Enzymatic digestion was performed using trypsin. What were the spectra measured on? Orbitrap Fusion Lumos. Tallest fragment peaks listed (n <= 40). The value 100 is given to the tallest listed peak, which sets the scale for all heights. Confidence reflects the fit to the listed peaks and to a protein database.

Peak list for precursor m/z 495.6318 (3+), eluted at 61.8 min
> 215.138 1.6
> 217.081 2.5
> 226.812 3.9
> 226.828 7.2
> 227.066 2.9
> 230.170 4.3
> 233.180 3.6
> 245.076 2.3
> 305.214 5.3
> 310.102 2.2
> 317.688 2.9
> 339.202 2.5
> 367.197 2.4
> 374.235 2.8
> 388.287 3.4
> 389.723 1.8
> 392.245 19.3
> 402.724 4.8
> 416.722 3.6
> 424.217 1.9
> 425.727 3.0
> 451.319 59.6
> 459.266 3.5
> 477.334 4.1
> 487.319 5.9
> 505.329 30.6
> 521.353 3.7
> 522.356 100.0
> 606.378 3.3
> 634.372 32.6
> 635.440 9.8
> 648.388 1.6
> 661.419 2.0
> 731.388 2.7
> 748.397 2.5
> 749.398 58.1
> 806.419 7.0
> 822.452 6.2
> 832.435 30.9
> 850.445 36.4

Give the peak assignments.
internal-TL: 215.14
internal-DT: 217.08
internal-ED-H2O: 227.07
internal-ED: 245.08
whole tag: 305.21
b1+: 392.25
y1+: 451.32
a2+: 477.33
b2-H2O+: 487.32
b2+: 505.33
y2+: 522.36
a3+: 606.38
b3+: 634.37
y3+: 635.44
b4-H2O+: 731.39
b4+: 749.40
a5+: 822.45
b5-H2O+: 832.44
b5+: 850.45

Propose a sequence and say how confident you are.
(+304.21)-SLEDTLAK(+304.21) - 0.99

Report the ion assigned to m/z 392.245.
m/z 392.245 represents b1+, namely the first residue (S), charge 1+.

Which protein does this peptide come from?
Hypothetical zinc metalloprotease (Bd3787, Q6MGY2), residues 266 to 273.